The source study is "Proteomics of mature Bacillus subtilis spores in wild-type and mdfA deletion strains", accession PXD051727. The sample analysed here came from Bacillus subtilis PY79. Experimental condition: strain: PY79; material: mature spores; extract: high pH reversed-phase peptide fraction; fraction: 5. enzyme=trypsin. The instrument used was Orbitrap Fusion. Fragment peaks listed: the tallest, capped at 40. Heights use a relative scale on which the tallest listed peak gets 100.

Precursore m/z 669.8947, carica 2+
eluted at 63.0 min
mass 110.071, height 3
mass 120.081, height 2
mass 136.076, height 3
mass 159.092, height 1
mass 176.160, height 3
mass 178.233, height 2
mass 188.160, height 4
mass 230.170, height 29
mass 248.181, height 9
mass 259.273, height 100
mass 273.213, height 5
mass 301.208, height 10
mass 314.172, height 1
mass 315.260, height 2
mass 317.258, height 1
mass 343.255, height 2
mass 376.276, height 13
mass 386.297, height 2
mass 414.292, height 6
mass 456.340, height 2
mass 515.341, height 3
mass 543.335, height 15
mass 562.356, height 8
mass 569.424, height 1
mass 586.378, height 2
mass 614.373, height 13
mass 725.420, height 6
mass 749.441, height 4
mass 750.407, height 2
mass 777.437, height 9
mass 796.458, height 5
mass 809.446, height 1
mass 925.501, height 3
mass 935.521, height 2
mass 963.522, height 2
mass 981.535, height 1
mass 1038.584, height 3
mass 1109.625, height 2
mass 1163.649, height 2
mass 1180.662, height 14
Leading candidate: [TMT6plex]-ALEAYWK[TMT6plex] [99%]
Mods: a TMT 6/10/11-plex tag on the N-terminus and a TMT 6/10/11-plex tag on K7 | Elemental formula: C59[13C]8H101N11[15N]2O15 | Mass error: -0.1 ppm | Backbone bonds with an ion: 6 of 6 | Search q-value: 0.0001 | Protein match: 5-methyltetrahydropteroyltriglutamate--homocysteine methyltransferase (metE, P80877) | Species: Bacillus subtilis | Measured neutral mass: 1337.775 Da
Annotated peaks: 136.076 -> immonium Y; 159.092 -> immonium W; 230.170 -> whole tag; 273.213 -> a1; 301.208 -> b1; 314.172 -> internal LEA; 376.276 -> y1; 386.297 -> a2; 414.292 -> b2; 515.341 -> a3; 543.335 -> b3; 562.356 -> y2; 586.378 -> a4; 614.373 -> b4; 725.420 -> y3; 749.441 -> a5; 777.437 -> b5; 796.458 -> y4; 925.501 -> y5; 935.521 -> a6; 963.522 -> b6; 1038.584 -> y6